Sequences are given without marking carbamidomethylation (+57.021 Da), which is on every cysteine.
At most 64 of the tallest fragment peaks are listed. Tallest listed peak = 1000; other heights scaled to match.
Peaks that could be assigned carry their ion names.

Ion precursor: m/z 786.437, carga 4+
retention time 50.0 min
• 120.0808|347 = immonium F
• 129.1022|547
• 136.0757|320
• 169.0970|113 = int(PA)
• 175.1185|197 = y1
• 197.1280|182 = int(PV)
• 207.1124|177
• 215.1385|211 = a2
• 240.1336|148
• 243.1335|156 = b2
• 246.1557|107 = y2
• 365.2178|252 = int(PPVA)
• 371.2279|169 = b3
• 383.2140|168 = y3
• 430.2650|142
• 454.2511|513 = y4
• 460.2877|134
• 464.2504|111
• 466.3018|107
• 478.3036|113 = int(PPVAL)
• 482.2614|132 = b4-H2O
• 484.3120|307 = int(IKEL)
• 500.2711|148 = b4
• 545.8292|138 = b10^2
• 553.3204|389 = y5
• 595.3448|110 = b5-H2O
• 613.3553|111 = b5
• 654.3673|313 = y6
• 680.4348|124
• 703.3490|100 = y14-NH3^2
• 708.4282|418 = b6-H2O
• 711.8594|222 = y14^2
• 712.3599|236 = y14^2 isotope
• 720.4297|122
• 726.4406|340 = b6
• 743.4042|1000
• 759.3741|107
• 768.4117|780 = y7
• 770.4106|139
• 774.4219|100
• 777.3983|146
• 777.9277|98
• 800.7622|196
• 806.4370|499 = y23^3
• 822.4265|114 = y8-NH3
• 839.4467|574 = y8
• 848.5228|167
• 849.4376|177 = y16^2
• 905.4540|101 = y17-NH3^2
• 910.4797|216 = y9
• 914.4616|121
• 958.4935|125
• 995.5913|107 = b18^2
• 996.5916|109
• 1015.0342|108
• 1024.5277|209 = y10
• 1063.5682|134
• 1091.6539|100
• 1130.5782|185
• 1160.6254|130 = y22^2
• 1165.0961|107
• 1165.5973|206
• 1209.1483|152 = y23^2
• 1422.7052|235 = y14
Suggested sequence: EIKELLPPVALLEKFPATENAANTVAHAR, probability 0.99
Mods: none; Explained intensity: 63%; Source protein: Phospho-2-dehydro-3-deoxyheptonate aldolase, Phe-sensitive (aroG, P0AB92); Protein's organism: Escherichia coli

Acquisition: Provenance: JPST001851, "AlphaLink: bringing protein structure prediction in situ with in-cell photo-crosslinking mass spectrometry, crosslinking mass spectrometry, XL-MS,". The sample was sourced from Escherichia coli. Experimental condition: run type: fraction series; strain: K12; material: cells; treatment: photo-leucine labelling and in-cell UV crosslinking; dose: 0.75 mM photo-leucine; time: 22 h growth; medium: M9 minimal medium with 0.2% glucose; extract: membrane fraction, crosslinked peptides enriched by SCX and SEC; fraction: SCX20_SEC6. Digestion protease: trypsin. Spectra were acquired on Orbitrap Fusion Lumos.